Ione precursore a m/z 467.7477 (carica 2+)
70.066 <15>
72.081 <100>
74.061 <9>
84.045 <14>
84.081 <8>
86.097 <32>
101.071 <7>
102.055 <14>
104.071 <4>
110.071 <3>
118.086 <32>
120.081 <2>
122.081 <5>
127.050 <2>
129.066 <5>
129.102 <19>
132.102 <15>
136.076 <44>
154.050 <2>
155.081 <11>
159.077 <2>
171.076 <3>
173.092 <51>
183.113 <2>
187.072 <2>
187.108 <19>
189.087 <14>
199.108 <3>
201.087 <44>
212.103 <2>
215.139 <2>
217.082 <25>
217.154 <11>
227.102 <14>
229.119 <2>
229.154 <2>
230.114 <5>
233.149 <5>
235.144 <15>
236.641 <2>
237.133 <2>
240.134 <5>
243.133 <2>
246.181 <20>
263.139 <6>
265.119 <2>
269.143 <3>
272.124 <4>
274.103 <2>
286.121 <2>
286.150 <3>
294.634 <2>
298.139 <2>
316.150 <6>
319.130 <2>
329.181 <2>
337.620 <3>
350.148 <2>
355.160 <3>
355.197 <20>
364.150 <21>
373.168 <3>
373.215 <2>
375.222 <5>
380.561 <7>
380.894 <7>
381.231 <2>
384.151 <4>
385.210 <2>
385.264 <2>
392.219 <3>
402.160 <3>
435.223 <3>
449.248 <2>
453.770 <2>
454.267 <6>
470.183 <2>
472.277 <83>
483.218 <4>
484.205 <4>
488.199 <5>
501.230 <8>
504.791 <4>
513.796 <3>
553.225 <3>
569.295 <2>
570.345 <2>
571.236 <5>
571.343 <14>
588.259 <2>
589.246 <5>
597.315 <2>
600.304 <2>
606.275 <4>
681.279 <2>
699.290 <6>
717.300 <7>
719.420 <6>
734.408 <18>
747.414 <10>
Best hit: AEYVPEKV (99%)
Mods: none | Elemental formula: C43H67N9O14 | Matched intensity: 59% | Bond coverage: 6 of 7 | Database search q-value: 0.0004 | Source protein: Cleavage stimulation factor subunit 3 (CSTF3, Q12996) | Residues: 11-18 | Residues the ladder does not order: A1-E2
Fragment matches: immonium P at 70.066; immonium V at 72.081; immonium E-H2O at 84.045; immonium K-NH3 at 84.081; immonium E at 102.055; y1 at 118.086; immonium Y at 136.076; a2 at 173.092; int PE-CO at 199.108; b2 at 201.087; int PE at 227.102; y2-NH3 at 229.154; int YV-CO at 235.144; y4²⁺ at 236.641; y2 at 246.181; int YV at 263.139; int PEK at 355.197; b3 at 364.150; y3 at 375.222; y4-H2O at 454.267; y4 at 472.277; y5 at 571.343; y6 at 734.408

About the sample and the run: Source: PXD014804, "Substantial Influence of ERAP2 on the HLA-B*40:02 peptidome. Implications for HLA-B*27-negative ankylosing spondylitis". The sample was sourced from Homo sapiens. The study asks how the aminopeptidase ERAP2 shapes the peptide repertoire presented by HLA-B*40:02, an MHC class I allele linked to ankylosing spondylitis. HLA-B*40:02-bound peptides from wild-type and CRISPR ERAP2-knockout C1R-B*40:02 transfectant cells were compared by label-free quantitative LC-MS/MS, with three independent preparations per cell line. Peptides analyzed as is, no protease digest. The mass spectrometer used was Q Exactive, with HCD as the fragmentation method.